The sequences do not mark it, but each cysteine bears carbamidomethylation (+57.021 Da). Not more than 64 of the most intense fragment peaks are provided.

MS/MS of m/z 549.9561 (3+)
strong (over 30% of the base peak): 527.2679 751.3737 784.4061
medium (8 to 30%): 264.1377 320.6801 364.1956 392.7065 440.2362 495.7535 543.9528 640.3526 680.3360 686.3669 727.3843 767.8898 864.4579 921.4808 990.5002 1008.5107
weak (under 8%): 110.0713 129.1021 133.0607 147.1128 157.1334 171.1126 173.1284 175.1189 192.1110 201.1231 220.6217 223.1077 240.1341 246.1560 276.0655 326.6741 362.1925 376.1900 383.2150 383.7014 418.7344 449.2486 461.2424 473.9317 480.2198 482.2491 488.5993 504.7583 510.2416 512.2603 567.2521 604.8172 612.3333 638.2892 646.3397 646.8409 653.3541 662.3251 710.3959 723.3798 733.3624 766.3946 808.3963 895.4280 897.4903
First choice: LGGDHSLAIGSISGHAR, 99%
Elemental formula: C69H114N24O23
Intensity explained: 84%
Cleavages seen: 15 of 16
Species: Homo sapiens
Measured neutral mass: 1646.846 Da
Assigned peaks: 110.0713 (imm(H)); 171.1126 (b2); 173.1284 (int(SL-CO)); 175.1189 (y1); 192.1110 (y3²⁺); 201.1231 (int(SL)); 220.6217 (y4²⁺); 246.1560 (y2); 264.1377 (y5²⁺); 320.6801 (y6²⁺); 364.1956 (y7²⁺); 376.1900 (b8²⁺); 383.2150 (y3); 383.7014 (y8-H2O²⁺); 392.7065 (y8²⁺); 440.2362 (y4); 449.2486 (y9²⁺); 461.2424 (b10²⁺); 480.2198 (b5); 495.7535 (b11-H2O²⁺); 504.7583 (b11²⁺); 510.2416 (y5-NH3); 512.2603 (y16³⁺); 527.2679 (y5); 543.9528 (prec-H2O³⁺); 567.2521 (b6); 604.8172 (b13²⁺); 640.3526 (y6); 653.3541 (y13²⁺); 662.3251 (b7-H2O); 680.3360 (b7); 723.3798 (a8); 727.3843 (y7); 733.3624 (b8-H2O); 751.3737 (b8); 766.3946 (y8-H2O); 767.8898 (y16²⁺); 784.4061 (y8); 864.4579 (b9); 897.4903 (y9); 921.4808 (b10); 990.5002 (b11-H2O); 1008.5107 (b11)

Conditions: This one is from Homo sapiens. Conditions of this sample: clinical group: histologically normal; time: adult; material: liver; extract: SDS-PAGE gel protein fractionation; method: gel fractionation, LTQ Orbitrap Velos; fraction: 06. Dissociation method: HCD.